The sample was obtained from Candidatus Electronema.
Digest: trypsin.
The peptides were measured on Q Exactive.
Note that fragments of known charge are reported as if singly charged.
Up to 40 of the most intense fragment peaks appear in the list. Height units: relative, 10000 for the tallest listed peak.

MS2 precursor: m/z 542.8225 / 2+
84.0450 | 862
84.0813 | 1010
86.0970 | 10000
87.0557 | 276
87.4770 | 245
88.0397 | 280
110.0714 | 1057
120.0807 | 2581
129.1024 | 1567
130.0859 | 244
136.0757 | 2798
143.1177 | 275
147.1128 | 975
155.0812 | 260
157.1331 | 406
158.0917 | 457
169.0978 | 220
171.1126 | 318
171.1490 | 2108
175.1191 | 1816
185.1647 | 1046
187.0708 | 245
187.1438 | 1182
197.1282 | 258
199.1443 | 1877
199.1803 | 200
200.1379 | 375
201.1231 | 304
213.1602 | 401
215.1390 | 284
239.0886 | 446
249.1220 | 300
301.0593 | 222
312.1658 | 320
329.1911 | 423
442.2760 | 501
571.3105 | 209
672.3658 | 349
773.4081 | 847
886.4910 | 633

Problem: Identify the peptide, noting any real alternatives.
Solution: VVLTTELPGR, 99%

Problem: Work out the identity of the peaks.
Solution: 84.0450: immonium E-H2O, 86.0970: immonium L/I, 155.0812: int. PG, 158.0917: y1-NH3, 171.1490: a2, 175.1191: y1, 185.1647: int. VL-CO, 187.1438: int. LT-CO, 197.1282: int. LT-H2O, 199.1443: b2, 213.1602: int. VL, 215.1390: int. LT, 312.1658: y3-NH3, 329.1911: y3, 442.2760: y4, 571.3105: y5, 672.3658: y6, 773.4081: y7, 886.4910: y8

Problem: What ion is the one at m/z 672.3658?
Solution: m/z 672.3658: y6, the last 6 residues (TELPGR), charge 1+.

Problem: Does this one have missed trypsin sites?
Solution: Zero.

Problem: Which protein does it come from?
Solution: Membrane fusion protein, multidrug efflux system (CDV28_1453, A0A521FZA8), residues 76 to 85.

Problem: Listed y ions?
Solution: y1, y3, y4, y5, y6, y7 and y8.